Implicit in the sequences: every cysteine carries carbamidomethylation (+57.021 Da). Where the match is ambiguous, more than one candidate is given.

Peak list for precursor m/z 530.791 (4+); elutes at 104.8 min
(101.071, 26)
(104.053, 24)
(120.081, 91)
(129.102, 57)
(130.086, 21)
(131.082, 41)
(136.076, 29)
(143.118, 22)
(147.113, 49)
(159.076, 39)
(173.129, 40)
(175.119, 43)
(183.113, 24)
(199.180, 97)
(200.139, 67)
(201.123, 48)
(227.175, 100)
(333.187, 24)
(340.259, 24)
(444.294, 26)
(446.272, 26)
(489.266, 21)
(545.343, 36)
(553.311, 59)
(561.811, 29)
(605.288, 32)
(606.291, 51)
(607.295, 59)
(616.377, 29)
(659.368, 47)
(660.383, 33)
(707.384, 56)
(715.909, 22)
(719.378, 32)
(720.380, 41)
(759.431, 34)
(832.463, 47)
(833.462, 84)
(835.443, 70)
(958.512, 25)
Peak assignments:
147.11: y1 +K
561.81: y10^2+
553.31: b5
129.10: y1-H2O
130.09: y1-NH3
719.38: y14-NH3^2+
175.12: b3-H2O^2+
707.38: precursor^3+
Putative peptide: RLPEGISASSPVAEEHSLIK
Probability correct: 60%
Could also be: other 40%
Measured neutral mass: 2119.135 Da

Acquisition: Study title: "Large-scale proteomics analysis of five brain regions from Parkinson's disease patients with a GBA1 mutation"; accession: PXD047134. This sample is of Homo sapiens origin. Conditions of this sample: material: brain tissue; clinical group: idiopathic Parkinson's disease. The protein sample was treated with trypsin for digestion. Fragmentation by HCD; spectra measured on Q Exactive HF.